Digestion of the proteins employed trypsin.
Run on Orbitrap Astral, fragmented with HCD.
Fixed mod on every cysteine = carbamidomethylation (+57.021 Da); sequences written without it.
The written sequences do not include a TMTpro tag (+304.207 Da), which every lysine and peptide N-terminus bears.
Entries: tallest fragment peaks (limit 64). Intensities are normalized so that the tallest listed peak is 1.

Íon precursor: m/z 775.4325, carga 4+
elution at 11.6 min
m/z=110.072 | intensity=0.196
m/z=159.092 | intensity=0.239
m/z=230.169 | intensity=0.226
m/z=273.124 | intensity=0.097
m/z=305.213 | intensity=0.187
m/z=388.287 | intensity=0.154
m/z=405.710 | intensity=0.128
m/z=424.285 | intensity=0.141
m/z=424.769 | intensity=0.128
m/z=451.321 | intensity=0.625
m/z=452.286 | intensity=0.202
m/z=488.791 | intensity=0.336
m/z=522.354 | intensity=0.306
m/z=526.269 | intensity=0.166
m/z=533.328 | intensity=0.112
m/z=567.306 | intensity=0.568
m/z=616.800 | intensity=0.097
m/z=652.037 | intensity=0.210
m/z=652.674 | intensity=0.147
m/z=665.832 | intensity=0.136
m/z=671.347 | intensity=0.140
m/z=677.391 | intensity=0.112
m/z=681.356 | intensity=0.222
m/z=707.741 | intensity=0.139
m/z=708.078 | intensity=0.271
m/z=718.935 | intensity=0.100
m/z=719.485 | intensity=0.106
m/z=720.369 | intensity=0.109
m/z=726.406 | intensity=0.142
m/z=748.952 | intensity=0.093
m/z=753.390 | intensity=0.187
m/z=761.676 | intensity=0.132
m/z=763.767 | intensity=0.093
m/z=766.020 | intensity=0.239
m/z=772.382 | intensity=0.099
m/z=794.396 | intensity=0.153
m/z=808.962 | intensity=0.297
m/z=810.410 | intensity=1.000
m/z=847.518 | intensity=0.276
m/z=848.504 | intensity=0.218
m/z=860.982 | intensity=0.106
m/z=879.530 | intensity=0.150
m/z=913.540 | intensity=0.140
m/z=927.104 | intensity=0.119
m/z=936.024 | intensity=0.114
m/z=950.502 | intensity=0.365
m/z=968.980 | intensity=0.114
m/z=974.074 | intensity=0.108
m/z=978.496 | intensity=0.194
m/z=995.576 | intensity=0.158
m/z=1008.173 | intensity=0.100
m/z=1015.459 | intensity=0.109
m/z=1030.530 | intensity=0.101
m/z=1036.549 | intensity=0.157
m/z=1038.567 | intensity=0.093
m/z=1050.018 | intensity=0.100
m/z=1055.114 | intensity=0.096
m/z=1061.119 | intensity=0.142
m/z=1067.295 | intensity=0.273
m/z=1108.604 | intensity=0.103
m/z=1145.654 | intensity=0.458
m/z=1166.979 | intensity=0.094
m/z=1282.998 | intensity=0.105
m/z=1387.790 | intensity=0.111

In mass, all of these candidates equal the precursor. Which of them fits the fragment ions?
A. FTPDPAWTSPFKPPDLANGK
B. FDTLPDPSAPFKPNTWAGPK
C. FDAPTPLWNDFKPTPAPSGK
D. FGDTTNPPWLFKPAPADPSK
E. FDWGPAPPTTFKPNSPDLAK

FDWGPAPPTTFKPNSPDLAK, candidate E. Compare the matched b and y ions: 2 for A, 3 for B, 3 for C, 2 for D and 13 for E.

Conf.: 99%
Explained peaks:
m/z 810.41: b4
m/z 451.32: y1
m/z 567.31: b2
m/z 1145.65: y8
m/z 950.50: a6
m/z 522.35: y2
m/z 847.52: y5
m/z 708.08: y14^3+ isotope
m/z 159.09: imm. W
m/z 452.29: b1
m/z 978.50: b6
m/z 753.39: b3
m/z 305.21: intact tag
m/z 879.53: internal PTTFK
m/z 1061.12: y14^2+
m/z 424.29: a1
m/z 913.54: y11^2+
m/z 707.74: y14^3+
m/z 763.77: y16^3+